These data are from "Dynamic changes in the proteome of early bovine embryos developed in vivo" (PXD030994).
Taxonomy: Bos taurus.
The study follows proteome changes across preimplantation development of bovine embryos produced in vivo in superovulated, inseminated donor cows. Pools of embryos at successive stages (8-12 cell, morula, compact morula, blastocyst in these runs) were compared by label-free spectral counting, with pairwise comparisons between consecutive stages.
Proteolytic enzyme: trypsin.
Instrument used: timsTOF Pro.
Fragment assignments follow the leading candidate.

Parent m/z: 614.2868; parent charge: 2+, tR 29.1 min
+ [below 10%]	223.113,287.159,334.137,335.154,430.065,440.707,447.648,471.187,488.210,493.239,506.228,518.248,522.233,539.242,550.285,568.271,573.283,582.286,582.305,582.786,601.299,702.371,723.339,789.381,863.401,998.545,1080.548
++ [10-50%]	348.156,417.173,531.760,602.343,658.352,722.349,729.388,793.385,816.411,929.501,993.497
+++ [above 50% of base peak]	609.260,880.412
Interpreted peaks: 348.156 b3, 417.173 b4-18, 440.707 y8^2, 488.210 b5-18, 506.228 b5, 522.233 y4, 531.760 y10-18^2, 582.286 prec-64^2, 601.299 b6-18, 609.260 y5, 658.352 y6-64, 722.349 y6, 729.388 y7-64, 793.385 y7, 816.411 y8-64, 863.401 y8-17, 880.412 y8, 929.501 y9-64, 993.497 y9, 1080.548 y10
Best hit: M(ox)SLSALSEM(ox)AR
Conf.: 99%
Elemental formula: C48H86N14O19S2; Monoisotopic mass: 1226.5635 Da; Bond coverage: 7 of 10; Protein: NACHT, LRR and PYD domains-containing protein 5 (NLRP5, Q647I9); Protein positions: 82-92; Species: Bos taurus; Measured neutral mass: 1226.559 Da; Order not shown by the fragments: E8-R11